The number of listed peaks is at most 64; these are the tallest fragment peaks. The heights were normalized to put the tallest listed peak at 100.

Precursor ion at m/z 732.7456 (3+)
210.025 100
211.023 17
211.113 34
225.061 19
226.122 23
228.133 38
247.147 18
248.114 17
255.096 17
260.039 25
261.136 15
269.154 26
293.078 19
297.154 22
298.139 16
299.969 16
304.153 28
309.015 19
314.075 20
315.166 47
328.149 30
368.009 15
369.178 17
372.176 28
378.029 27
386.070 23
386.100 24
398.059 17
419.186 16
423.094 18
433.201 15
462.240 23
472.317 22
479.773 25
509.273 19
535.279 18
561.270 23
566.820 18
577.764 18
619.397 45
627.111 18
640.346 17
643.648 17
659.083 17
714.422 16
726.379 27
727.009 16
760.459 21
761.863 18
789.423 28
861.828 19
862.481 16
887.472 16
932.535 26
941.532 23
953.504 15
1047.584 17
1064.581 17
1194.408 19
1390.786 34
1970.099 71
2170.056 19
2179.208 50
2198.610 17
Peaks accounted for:
m/z 472.317: y4
m/z 619.397: y5
m/z 932.535: y8
m/z 1390.786: y12
m/z 941.532: y16^2
m/z 228.133: b2
m/z 315.166: b3
m/z 953.504: b8
m/z 789.423: b14^2
m/z 297.154: b3-H2O
m/z 298.139: b3-NH3
Putative IDs: {"NLSISYKFPTLANQFVVVR": "fairly confident, 90%"}
Elemental formula: C103H162N26O27
Theoretical neutral mass: 2195.2103 Da
Precursor error: +2.1 ppm
Intensity explained: 21%
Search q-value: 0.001
Source protein: Uncharacterized mitochondrial membrane protein FMP10 (FMP10, P40098)
Protein positions: 182-200
Organism: Saccharomyces cerevisiae
Precursor neutral mass: 2195.215 Da

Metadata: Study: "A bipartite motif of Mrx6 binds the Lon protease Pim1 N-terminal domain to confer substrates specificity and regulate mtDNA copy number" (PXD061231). The sample analysed here came from Saccharomyces cerevisiae. The peptides result from digestion with trypsin. Run on impact II. Fragment peaks have been charge-reduced to 1+ wherever their charge could be determined.